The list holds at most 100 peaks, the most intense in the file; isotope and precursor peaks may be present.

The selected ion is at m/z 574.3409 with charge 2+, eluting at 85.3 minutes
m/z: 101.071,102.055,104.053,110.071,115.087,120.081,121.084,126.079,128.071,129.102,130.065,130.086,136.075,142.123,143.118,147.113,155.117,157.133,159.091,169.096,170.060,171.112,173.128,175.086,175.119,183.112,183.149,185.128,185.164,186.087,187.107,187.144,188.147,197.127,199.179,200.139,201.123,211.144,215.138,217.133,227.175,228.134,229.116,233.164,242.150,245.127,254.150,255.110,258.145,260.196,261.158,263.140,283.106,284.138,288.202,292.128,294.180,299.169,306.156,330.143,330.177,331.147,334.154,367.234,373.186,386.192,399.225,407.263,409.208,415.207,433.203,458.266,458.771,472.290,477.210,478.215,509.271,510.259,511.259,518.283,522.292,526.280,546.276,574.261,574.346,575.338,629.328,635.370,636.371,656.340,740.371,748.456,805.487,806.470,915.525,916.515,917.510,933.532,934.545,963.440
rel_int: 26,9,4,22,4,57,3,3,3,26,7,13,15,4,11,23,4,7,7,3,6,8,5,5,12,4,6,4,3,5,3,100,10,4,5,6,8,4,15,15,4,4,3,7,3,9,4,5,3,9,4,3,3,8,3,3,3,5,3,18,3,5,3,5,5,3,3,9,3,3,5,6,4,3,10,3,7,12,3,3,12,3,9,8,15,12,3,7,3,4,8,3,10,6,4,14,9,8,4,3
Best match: TIQGLIDFIK [almost certain]
Molecular formula: C54H90N12O15
Theoretical neutral mass: 1146.6649 Da
Precursor mass error: +2.1 ppm
Explained intensity: 45%
Bonds covered: 8 of 9
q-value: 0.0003
Protein match: Ubiquitin-like protein ATG12 (ATG12, O94817)
Position in protein: 80-89
Organism: Homo sapiens
Precursor neutral mass: 1146.667 Da
Residues whose order the peaks leave open: T1-I2
Fragment assignments: 187.144 a2, 120.081 immonium F, 101.071 immonium Q, 129.102 y1-H2O, 147.113 y1, 215.138 b2, 916.515 y8-NH3, 130.086 y1-NH3, 522.292 y4, 188.147 a2 M+1, 805.487 y7, 407.263 y3, 260.196 y2, 933.532 y8, 635.370 y5, 458.266 y8-H2O 2+, 299.169 internal IQG, 197.127 b2-H2O, 915.525 y8-H2O, 458.771 y8-H2O 2+ M+1, 399.225 internal GLID, 121.084 immonium F M+1, 636.371 y5 M+1, 748.456 y6

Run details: The analysed material came from Homo sapiens. Recorded for this sample: strain: VCaP; material: prostate cancer cell line. Proteolysis was carried out with trypsin. MS instrument: Q Exactive Plus | fragmentation: HCD.